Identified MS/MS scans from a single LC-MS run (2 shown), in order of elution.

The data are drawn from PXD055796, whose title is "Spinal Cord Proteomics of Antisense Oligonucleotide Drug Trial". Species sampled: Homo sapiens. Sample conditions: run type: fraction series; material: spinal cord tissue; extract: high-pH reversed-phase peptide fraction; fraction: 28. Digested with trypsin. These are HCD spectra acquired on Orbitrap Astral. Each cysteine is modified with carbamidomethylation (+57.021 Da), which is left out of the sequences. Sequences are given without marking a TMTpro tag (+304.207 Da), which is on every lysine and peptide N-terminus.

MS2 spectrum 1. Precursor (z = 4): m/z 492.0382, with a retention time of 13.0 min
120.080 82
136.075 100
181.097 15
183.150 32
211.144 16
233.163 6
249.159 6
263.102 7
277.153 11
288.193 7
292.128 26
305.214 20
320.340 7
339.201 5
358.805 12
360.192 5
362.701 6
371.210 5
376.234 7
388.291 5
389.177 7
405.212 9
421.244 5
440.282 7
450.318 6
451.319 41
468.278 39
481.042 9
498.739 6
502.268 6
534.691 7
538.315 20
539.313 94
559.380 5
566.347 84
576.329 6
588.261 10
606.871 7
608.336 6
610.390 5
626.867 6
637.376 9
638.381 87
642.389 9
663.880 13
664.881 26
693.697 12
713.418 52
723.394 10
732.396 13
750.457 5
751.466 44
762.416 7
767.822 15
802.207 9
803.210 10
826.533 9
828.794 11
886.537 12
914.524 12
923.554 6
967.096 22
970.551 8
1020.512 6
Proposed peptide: YAVLYQPLFDK
Estimated confidence: firm
Elemental formula: C83[13C]14H147N15[15N]4O23; Source protein: Nucleosome assembly protein 1-like 1 (NAP1L1, P55209); Organism: Homo sapiens
Interpreted peaks:
120.080 82 imm. F
136.075 100 imm. Y
181.097 15 n/a
183.150 32 PL-CO internal
211.144 16 PL internal
233.163 6 n/a
249.159 6 LY-CO internal
263.102 7 FD internal
277.153 11 LY internal
288.193 7 n/a
292.128 26 YQ internal
305.214 20 tag ion
320.340 7 n/a
339.201 5 QPL internal
358.805 12 n/a
360.192 5 n/a
362.701 6 n/a
371.210 5 n/a
376.234 7 n/a
388.291 5 n/a
389.177 7 n/a
405.212 9 LYQ internal
421.244 5 n/a
440.282 7 a1
450.318 6 n/a
451.319 41 y1
468.278 39 b1
481.042 9 n/a
498.739 6 n/a
502.268 6 LYQP internal
534.691 7 n/a
538.315 20 n/a
539.313 94 b2
559.380 5 n/a
566.347 84 y2
576.329 6 n/a
588.261 10 n/a
606.871 7 n/a
608.336 6 n/a
610.390 5 a3
626.867 6 n/a
637.376 9 n/a
638.381 87 b3
642.389 9 n/a
663.880 13 n/a
664.881 26 n/a
693.697 12 n/a
713.418 52 y3
723.394 10 n/a
732.396 13 n/a
750.457 5 n/a
751.466 44 b4
762.416 7 n/a
767.822 15 n/a
802.207 9 n/a
803.210 10 n/a
826.533 9 n/a
828.794 11 n/a
886.537 12 a5
914.524 12 b5
923.554 6 y5
967.096 22 n/a
970.551 8 n/a
1020.512 6 n/a

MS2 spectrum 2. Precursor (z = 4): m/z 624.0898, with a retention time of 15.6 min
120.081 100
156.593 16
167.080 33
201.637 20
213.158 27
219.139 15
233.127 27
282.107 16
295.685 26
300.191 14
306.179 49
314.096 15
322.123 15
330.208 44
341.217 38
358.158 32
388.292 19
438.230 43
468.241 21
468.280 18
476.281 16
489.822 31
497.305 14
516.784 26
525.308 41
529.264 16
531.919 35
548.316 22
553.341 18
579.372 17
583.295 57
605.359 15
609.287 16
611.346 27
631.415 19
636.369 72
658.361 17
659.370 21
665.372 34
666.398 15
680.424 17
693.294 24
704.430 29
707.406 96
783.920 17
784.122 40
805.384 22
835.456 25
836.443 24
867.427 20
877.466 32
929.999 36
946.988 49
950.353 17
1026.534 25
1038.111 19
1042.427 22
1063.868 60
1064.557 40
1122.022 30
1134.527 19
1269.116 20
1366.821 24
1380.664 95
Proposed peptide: MSIAELDPSIAVGFFCK
Estimated confidence: good
Elemental formula: C101[13C]14H183N21[15N]4O31S2; Source protein: Cysteine protease ATG4B (ATG4B, Q9Y4P1); Organism: Homo sapiens
Interpreted peaks:
120.081 100 imm. F
156.593 16 n/a
167.080 33 n/a
201.637 20 n/a
213.158 27 n/a
219.139 15 n/a
233.127 27 n/a
282.107 16 n/a
295.685 26 n/a
300.191 14 n/a
306.179 49 y2++
314.096 15 n/a
322.123 15 n/a
330.208 44 n/a
341.217 38 IAVG internal
358.158 32 ELD internal
388.292 19 n/a
438.230 43 n/a
468.241 21 n/a
468.280 18 PSIAV internal
476.281 16 n/a
489.822 31 n/a
497.305 14 n/a
516.784 26 n/a
525.308 41 n/a
529.264 16 n/a
531.919 35 n/a
548.316 22 n/a
553.341 18 n/a
579.372 17 n/a
583.295 57 n/a
605.359 15 n/a
609.287 16 n/a
611.346 27 y2
631.415 19 n/a
636.369 72 b3
658.361 17 y9-NH3++
659.370 21 n/a
665.372 34 n/a
666.398 15 n/a
680.424 17 n/a
693.294 24 n/a
704.430 29 n/a
707.406 96 b4
783.920 17 n/a
784.122 40 n/a
805.384 22 n/a
835.456 25 n/a
836.443 24 b5
867.427 20 n/a
877.466 32 n/a
929.999 36 n/a
946.988 49 n/a
950.353 17 n/a
1026.534 25 n/a
1038.111 19 n/a
1042.427 22 n/a
1063.868 60 n/a
1064.557 40 b7
1122.022 30 n/a
1134.527 19 n/a
1269.116 20 n/a
1366.821 24 n/a
1380.664 95 n/a